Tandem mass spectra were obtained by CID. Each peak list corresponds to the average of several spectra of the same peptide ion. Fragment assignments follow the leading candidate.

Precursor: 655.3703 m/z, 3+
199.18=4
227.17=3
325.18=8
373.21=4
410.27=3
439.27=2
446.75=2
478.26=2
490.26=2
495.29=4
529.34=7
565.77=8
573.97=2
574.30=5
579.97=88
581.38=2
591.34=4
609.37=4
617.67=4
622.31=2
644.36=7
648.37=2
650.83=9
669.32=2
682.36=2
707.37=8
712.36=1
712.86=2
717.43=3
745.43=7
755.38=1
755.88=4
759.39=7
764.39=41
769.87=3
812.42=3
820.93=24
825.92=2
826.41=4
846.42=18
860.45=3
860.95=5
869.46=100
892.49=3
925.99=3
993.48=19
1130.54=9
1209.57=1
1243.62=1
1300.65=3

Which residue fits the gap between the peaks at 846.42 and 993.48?
The peaks are 147.06 apart, matching phenylalanine (F) with residue mass 147.07.

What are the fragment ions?
m/z 199.18: a2
m/z 227.17: b2
m/z 325.18: int. PLN
m/z 495.29: int. PLNLG
m/z 529.34: y4
m/z 565.77: y9(2+)
m/z 579.97: y15(3+)
m/z 617.67: y16(3+)
m/z 622.31: y10(2+)
m/z 644.36: y5
m/z 650.83: y11(2+)
m/z 707.37: y12(2+)
m/z 755.38: y13-18(2+)
m/z 755.88: y13-17(2+)
m/z 759.39: y6
m/z 764.39: y13(2+)
m/z 812.42: y14-17(2+)
m/z 820.93: y14(2+)
m/z 846.42: y7
m/z 860.45: y15-18(2+)
m/z 860.95: y15-17(2+)
m/z 869.46: y15(2+)
m/z 925.99: y16(2+)
m/z 993.48: y8
m/z 1130.54: y9
m/z 1243.62: y10
m/z 1300.65: y11

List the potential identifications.
LLPLNLGLHFSDDQLIR (secure)